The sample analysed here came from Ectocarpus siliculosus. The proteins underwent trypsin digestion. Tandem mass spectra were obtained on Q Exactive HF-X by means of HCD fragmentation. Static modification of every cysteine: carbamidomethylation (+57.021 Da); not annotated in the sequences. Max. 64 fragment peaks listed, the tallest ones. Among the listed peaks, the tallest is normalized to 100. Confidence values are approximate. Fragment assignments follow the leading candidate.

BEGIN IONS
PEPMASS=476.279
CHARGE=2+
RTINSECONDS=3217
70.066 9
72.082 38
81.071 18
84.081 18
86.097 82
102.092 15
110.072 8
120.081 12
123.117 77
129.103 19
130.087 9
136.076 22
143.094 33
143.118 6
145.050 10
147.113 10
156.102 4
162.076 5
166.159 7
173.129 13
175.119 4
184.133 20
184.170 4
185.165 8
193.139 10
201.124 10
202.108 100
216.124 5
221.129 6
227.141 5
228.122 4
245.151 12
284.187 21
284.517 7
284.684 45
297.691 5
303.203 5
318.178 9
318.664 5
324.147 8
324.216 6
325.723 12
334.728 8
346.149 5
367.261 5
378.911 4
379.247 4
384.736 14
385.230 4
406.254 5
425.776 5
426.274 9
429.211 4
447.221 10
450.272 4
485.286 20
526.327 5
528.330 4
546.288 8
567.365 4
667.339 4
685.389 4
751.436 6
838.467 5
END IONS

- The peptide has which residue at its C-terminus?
  Lysine, written K.

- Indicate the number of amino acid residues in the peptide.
  The peptide has 9 residues.

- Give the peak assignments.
  72.082 [imm(V)], 84.081 [imm(K-NH3)], 86.097 [imm(L/I)], 120.081 [imm(F)], 129.103 [y1-H2O], 130.087 [y1-NH3], 147.113 [y1], 173.129 [a2], 201.124 [b2], 303.203 [y3], 450.272 [y4], 751.436 [y7], 838.467 [y8]

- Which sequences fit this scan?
  LSSTLFGVK
Estimated probability: 99%